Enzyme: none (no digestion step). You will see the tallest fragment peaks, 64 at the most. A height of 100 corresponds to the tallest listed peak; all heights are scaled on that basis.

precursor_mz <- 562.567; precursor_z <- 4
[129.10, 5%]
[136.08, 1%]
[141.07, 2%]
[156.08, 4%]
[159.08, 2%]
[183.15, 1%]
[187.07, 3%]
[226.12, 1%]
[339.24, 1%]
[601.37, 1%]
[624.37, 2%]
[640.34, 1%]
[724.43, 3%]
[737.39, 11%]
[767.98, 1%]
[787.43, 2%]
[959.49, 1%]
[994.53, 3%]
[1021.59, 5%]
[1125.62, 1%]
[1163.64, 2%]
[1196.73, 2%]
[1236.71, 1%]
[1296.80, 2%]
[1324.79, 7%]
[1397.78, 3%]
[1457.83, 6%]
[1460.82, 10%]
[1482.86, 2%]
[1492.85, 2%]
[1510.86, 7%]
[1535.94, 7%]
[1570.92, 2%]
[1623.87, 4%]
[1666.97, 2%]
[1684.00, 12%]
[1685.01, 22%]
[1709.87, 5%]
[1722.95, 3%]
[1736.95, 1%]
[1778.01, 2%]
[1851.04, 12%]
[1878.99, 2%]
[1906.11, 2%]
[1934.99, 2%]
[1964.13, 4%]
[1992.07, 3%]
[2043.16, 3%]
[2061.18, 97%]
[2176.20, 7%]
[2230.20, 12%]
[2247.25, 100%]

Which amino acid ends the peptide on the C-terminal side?
Histidine, symbol H.

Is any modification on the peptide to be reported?
No modifications to list.

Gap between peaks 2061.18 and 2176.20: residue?
With a residue mass of 115.03, aspartate (D) matches the gap of 115.02.

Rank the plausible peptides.
  ADPLKVYPQLKGSLPENLKH (99%)

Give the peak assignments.
2247.25 -> precursor | 2061.18 -> y18 | 737.39 -> y6 | 1460.82 -> y13 | 2176.20 -> y19 | 1510.86 -> b14 | 156.08 -> y1 | 1964.13 -> y17 | 1623.87 -> y14 | 2043.16 -> y18-H2O | 1722.95 -> y15 | 1397.78 -> b13 | 994.53 -> y9 | 187.07 -> b2 | 787.43 -> b7 | 159.08 -> a2 | 1482.86 -> a14 | 624.37 -> b6 | 1492.85 -> b14-H2O | 640.34 -> y5 | 1125.62 -> b10 | 136.08 -> imm Y | 1236.71 -> b11-NH3 | 339.24 -> internal PLK | 226.12 -> internal PQ | 601.37 -> internal PLKVY | 1736.95 -> b16

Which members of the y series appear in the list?
y1, y5, y6, y9, y13, y14, y15, y17, y18 and y19.

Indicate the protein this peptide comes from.
Ia antigen-associated invariant chain (CD74, A0A3Q1MEG8), residues 131 to 150; number of other genes with the same peptide: 1.

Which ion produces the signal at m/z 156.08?
Peak m/z 156.08 -> y1: the last residue (H), charge 1+.

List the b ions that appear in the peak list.
b2, b6, b7, b10, b13, b14 and b16.